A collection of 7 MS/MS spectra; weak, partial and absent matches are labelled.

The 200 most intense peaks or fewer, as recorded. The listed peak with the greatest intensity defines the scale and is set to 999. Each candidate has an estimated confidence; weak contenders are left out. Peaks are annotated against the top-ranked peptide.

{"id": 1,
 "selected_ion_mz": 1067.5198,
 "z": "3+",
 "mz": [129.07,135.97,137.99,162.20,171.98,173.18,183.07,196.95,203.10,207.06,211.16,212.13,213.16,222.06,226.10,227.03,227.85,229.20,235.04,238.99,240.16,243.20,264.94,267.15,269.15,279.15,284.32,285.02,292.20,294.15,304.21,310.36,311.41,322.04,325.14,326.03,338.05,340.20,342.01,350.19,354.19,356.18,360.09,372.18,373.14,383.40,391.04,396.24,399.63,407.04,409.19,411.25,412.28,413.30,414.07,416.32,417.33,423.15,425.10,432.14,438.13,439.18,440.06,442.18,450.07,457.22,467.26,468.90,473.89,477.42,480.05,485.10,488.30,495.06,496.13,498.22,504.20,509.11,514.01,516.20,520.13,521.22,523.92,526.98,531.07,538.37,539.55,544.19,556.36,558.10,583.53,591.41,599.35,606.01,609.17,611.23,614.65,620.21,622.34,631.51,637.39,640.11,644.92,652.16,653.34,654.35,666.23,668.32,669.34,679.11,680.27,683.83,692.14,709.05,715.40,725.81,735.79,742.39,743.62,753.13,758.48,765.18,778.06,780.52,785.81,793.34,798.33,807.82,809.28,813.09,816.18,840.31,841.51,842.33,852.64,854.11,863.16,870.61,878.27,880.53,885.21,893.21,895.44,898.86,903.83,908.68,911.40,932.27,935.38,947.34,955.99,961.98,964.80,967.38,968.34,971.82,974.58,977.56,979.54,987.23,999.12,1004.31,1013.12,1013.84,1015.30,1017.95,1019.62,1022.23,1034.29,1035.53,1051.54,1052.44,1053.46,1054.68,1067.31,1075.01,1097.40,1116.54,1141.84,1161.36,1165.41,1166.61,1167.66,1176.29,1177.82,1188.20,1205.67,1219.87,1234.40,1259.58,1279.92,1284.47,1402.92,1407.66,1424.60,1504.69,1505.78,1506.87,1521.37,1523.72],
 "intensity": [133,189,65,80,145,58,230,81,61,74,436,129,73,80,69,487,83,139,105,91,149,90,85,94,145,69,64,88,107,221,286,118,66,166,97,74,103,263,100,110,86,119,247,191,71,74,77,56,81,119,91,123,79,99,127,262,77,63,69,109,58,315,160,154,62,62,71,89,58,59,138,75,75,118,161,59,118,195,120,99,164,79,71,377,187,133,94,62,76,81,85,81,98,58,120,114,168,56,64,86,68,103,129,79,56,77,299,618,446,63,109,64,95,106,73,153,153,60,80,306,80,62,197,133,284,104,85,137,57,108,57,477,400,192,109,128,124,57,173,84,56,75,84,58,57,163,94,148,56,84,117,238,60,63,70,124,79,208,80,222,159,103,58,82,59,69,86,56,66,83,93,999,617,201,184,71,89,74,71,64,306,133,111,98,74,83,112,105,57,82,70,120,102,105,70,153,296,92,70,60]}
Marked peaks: nothing assigned
First choice: unidentified

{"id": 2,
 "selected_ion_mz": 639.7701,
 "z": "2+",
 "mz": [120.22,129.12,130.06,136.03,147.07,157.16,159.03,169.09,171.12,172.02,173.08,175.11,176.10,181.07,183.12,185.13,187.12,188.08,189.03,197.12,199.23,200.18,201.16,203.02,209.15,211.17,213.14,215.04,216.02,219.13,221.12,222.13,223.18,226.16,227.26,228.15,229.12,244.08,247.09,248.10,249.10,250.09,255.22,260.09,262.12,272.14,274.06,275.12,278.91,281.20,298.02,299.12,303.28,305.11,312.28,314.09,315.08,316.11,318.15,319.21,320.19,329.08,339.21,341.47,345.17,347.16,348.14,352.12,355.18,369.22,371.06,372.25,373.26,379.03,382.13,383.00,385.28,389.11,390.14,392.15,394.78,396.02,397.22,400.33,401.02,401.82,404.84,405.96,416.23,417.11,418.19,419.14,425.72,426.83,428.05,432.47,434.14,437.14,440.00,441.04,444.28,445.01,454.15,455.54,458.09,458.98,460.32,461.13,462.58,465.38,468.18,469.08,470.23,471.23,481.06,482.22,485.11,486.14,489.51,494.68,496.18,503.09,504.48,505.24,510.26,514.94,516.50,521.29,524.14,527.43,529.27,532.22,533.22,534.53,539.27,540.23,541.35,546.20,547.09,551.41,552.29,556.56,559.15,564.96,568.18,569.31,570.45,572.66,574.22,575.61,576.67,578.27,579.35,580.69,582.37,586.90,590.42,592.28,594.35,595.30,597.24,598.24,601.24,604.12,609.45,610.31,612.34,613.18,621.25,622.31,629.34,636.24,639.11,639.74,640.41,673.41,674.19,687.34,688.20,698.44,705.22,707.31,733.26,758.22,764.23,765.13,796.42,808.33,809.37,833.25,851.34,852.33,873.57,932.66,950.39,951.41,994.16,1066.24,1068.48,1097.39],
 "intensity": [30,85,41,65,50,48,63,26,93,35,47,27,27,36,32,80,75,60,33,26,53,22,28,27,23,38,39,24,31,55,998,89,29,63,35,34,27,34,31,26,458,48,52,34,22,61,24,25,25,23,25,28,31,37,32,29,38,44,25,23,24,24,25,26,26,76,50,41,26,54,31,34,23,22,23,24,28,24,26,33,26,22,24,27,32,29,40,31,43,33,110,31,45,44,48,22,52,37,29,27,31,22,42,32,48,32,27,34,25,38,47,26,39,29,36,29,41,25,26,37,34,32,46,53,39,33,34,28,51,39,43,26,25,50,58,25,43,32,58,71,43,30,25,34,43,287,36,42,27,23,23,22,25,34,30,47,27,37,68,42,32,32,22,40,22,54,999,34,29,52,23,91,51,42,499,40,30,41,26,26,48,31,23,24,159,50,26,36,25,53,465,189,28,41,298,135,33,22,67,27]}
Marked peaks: 147.07 [y(1)], 260.09 [y(2)], 347.16 [y(3)], 418.19 [y(4)], 636.24 [y(6)], 707.31 [y(7)], 764.23 [y(8)], 851.34 [y(9)], 950.39 [y(10)], 129.12 [y(1)-H2O], 419.14 [y(4) isotope], 765.13 [y(8) isotope], 852.33 [y(9) isotope], 951.41 [y(10) isotope]
First choice: T(ph)FVSGACDASIK
Est. probability: 85%
Next best: something unlisted (confidence 15%)

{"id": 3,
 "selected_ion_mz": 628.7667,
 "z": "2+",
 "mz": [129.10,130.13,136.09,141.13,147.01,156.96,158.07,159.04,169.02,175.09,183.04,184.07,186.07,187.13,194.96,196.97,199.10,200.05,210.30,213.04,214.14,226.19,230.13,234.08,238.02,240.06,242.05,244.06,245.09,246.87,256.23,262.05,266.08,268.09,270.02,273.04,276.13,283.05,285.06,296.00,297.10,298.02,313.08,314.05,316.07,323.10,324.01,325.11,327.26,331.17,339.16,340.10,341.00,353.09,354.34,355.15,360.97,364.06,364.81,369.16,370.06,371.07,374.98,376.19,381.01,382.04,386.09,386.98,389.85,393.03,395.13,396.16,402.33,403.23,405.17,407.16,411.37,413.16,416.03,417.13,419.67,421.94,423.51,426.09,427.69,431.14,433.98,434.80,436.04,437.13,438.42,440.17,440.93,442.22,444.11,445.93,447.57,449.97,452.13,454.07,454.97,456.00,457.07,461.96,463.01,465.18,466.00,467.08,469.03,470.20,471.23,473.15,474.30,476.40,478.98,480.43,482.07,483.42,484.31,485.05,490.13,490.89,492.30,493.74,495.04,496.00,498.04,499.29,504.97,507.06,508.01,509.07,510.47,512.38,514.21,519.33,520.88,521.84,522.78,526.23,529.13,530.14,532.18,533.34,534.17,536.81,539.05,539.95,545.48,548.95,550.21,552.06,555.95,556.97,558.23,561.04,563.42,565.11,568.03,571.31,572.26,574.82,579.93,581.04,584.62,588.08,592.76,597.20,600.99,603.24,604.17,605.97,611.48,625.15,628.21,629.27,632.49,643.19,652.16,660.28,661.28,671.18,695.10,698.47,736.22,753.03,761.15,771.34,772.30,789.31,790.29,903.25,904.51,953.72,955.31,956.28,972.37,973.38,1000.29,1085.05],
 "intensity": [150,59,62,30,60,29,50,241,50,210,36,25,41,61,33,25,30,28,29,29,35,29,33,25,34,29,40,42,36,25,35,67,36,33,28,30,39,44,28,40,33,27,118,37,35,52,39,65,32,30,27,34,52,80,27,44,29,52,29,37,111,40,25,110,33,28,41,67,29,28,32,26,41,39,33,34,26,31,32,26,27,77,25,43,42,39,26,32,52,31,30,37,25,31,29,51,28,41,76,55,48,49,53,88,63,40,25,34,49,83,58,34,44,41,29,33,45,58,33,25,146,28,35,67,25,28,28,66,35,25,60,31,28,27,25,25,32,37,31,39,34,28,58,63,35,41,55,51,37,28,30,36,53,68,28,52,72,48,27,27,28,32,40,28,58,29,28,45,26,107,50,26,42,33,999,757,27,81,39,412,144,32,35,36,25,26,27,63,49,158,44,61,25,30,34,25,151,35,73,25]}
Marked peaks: 175.09 [y(1)], 262.05 [y(2)], 376.19 [y(3)], 490.13 [y(4)], 603.24 [y(5)], 660.28 [y(6)], 789.31 [y(7)], 187.13 [b(2)], 597.20 [b(5)], 158.07 [y(1)-NH3], 244.06 [y(2)-H2O], 473.15 [y(4)-NH3], 771.34 [y(7)-H2O], 972.37 [y(9)-H3PO4], 169.02 [b(2)-H2O], 370.06 [b(4)-H3PO4], 159.04 [a(2)], 371.07 [b(4)-H3PO4 isotope], 604.17 [y(5) isotope], 661.28 [y(6) isotope], 790.29 [y(7) isotope], 973.38 [y(9)-H3PO4 isotope]
First choice: SVS(ph)NEGLNNSR
Est. probability: 75%
Next best: S(ph)VSNEGLNNSR (confidence 25%)

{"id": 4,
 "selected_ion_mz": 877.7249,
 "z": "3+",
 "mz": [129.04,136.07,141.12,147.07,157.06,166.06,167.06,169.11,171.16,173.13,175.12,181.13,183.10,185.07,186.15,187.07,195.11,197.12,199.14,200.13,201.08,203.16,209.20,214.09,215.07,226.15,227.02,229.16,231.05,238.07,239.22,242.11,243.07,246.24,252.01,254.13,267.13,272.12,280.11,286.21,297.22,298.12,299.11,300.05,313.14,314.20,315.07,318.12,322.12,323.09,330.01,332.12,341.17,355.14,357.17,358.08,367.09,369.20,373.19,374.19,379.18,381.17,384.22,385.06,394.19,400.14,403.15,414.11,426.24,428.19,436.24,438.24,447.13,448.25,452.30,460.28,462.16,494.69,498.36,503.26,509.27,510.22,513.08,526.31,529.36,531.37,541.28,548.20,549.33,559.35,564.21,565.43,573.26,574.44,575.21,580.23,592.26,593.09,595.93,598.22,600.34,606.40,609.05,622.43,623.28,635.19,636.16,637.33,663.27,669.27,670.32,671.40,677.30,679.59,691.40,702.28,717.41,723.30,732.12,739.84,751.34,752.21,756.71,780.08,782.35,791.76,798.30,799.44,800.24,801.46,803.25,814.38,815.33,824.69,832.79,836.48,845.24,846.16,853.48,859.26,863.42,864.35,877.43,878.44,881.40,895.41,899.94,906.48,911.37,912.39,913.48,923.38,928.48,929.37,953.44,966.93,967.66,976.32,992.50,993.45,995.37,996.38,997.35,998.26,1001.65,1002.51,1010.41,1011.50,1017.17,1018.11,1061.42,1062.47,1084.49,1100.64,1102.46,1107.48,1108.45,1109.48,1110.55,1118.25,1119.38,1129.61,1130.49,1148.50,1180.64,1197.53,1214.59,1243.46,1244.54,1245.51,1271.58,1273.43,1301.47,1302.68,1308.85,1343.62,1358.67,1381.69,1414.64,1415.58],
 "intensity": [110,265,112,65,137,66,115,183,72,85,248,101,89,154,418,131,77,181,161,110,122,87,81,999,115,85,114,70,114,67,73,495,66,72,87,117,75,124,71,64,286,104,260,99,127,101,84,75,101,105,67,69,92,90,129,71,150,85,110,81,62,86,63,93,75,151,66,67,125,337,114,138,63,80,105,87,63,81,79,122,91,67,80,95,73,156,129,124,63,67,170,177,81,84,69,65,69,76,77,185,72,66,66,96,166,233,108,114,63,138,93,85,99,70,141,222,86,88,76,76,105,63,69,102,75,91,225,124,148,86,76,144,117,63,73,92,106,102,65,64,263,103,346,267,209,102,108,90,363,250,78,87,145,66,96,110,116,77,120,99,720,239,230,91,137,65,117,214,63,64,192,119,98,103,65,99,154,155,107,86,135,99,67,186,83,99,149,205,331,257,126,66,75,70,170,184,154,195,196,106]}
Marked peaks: nothing assigned
First choice: no peptide assigned

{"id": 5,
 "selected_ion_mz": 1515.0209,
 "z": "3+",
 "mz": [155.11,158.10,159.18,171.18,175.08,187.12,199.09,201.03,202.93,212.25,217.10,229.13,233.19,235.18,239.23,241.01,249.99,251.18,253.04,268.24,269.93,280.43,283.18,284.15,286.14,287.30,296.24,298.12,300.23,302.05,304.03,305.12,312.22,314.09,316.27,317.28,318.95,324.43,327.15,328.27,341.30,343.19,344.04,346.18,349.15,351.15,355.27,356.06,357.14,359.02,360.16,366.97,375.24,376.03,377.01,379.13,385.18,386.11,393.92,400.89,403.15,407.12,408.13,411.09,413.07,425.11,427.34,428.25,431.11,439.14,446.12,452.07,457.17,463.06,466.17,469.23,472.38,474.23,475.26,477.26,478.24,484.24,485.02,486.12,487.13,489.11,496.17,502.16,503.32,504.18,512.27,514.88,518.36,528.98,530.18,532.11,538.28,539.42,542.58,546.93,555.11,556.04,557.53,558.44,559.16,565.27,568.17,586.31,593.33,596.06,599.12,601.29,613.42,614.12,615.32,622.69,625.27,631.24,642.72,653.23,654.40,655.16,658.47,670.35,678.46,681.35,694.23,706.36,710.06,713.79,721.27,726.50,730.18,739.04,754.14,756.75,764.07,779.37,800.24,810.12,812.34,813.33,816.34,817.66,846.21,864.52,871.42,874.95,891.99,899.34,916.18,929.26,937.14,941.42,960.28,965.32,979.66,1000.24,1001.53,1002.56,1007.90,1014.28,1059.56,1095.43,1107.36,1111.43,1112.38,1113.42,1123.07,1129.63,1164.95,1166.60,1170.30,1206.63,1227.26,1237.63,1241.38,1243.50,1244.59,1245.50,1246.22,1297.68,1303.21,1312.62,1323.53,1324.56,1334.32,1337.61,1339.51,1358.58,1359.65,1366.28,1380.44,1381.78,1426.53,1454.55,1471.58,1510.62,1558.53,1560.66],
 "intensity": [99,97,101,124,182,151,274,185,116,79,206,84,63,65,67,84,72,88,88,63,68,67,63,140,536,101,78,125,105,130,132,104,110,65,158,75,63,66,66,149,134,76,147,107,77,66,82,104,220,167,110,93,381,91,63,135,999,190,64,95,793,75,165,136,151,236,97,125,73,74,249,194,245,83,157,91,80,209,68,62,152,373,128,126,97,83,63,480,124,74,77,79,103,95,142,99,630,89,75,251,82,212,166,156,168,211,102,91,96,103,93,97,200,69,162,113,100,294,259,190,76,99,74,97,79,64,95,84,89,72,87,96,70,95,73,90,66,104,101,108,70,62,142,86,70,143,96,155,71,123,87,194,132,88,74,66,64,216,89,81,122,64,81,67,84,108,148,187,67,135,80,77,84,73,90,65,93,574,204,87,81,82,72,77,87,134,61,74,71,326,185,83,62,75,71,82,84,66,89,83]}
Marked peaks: nothing assigned
First choice: unidentified

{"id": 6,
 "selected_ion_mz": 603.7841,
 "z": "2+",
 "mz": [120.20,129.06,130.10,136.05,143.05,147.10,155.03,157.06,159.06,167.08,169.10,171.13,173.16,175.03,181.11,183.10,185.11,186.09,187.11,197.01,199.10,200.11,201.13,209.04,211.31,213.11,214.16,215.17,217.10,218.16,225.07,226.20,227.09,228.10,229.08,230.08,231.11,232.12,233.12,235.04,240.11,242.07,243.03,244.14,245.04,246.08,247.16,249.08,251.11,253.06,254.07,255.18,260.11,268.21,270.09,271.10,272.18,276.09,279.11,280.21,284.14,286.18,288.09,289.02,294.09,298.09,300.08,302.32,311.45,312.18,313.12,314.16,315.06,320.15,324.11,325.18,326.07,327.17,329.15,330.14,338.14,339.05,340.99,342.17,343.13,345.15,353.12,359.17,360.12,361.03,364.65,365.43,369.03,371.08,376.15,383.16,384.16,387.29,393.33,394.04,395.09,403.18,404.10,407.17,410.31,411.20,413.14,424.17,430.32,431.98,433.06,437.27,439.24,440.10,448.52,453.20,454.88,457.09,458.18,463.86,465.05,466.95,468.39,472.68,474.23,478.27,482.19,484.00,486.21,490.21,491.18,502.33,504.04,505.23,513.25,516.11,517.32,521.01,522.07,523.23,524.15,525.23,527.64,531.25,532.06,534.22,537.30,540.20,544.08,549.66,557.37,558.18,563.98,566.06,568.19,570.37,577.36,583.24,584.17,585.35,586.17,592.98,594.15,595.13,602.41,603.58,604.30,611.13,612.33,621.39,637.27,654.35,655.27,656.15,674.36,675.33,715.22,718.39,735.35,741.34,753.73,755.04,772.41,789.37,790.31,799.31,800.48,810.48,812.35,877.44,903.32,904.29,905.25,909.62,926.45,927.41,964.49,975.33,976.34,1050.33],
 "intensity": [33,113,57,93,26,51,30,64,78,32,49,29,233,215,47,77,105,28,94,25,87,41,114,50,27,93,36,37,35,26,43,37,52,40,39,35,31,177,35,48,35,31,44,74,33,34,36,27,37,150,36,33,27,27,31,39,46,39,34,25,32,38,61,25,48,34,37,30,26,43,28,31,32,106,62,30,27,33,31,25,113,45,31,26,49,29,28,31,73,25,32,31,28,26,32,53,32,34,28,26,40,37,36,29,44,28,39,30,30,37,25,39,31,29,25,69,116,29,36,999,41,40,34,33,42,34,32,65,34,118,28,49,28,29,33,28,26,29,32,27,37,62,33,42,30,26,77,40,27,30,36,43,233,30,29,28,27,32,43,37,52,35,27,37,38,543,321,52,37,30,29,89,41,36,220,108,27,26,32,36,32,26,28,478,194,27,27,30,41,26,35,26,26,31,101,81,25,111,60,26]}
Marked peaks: nothing assigned
First choice: no confident match

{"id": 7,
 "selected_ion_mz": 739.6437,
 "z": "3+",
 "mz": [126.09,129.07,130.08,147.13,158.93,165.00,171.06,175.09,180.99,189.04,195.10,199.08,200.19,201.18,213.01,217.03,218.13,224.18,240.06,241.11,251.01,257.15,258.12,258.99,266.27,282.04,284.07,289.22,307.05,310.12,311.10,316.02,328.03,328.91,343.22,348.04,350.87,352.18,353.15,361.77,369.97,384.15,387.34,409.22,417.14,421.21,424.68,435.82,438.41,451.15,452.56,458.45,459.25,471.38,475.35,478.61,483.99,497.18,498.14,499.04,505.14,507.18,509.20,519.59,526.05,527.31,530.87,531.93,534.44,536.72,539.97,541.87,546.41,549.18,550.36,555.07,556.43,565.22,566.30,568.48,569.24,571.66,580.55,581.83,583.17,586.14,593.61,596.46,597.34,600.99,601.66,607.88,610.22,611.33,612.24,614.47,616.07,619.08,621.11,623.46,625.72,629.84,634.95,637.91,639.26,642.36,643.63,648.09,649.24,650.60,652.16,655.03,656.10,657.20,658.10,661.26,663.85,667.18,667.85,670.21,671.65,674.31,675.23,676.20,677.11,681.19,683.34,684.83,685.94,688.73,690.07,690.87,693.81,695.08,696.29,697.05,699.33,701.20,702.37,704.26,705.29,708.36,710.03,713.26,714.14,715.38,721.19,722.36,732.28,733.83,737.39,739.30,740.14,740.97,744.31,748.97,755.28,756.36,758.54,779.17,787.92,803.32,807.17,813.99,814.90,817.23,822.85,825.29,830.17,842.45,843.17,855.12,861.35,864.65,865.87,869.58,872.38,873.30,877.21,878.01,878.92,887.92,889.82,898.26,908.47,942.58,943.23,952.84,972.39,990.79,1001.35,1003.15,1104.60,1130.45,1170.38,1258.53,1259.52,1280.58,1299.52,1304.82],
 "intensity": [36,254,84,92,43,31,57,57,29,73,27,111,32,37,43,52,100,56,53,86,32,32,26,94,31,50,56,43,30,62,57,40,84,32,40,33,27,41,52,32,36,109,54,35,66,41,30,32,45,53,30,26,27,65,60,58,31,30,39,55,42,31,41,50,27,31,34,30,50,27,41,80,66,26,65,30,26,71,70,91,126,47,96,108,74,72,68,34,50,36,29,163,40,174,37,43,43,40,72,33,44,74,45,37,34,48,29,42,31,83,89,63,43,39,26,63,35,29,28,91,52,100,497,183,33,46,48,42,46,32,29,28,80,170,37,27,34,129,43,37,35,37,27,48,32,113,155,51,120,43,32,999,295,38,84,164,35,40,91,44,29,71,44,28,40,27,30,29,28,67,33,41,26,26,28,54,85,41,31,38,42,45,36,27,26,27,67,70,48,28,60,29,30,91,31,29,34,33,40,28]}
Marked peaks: 147.13 [y(1)], 218.13 [y(2)], 289.22 [y(3)], 417.14 [y(4)], 546.41 [y(5)], 675.23 [y(6)], 732.28 [y(7)], 803.32 [y(8)], 550.36 [y(10)++], 217.03 [b(2)], 861.35 [b(7)], 129.07 [y(1)-H2O], 1258.53 [y(12)-H3PO4], 199.08 [b(2)-H2O], 328.03 [b(3)-H2O], 586.14 [b(5)-H2O], 972.39 [b(8)-NH3], 611.33 [b(16)-H3PO4+++], 189.04 [a(2)], 715.38 [y(7)-NH3 or b(6)-H2O], 872.38 [y(9)-H3PO4 or y(15)++], 676.20 [y(6) isotope]
First choice: ESEEEEKKEES(ph)AGEEQAAK
Est. probability: 99%

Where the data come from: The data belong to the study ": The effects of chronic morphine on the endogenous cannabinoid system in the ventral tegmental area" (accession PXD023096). The origin of the sample is Rattus norvegicus. Run on Orbitrap Fusion Lumos. The fragment scans are low resolution (about ±0.5 m/z).